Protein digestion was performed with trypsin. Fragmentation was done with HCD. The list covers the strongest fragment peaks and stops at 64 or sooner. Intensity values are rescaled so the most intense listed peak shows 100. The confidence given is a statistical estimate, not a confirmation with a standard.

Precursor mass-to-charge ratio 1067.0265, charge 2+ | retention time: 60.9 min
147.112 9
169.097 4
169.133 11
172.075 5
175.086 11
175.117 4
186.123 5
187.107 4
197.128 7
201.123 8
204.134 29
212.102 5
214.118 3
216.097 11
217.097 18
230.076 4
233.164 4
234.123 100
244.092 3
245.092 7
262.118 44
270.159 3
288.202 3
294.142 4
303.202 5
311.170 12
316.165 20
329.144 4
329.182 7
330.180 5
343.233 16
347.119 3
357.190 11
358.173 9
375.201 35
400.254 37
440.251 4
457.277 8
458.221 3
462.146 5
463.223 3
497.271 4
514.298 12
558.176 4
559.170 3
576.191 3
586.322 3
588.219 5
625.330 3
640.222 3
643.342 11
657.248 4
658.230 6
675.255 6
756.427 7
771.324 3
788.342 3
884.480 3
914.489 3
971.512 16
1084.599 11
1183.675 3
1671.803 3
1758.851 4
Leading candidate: NFLSGSDDNVISQIENPVK(cam) (prob. 75%); else anything else (prob. 25%)
Ion assignments:
y1	204.134
y2	303.202
y3	400.254
y4	514.298
y5	643.342
y6	756.427
y7	884.480
y8	971.512
y9	1084.599
y10	1183.675
y15	1671.803
y16	1758.851
b2	262.118
b3	375.201
y1-H2O	186.123
y1-NH3	187.107
y4-NH3	497.271
y5-H2O	625.330
b2-NH3	245.092
b3-H2O	357.190
b3-NH3	358.173
a2	234.123
PV-CO internal	169.133
PV internal	197.128
LS internal	201.123
NP internal	212.102
NV internal	214.118
SQ internal	216.097
DN internal	230.076
EN internal	244.092
NPV internal	311.170
DNV internal	329.144
ISQ internal	329.182
SGSD internal	347.119
SQIE internal	458.221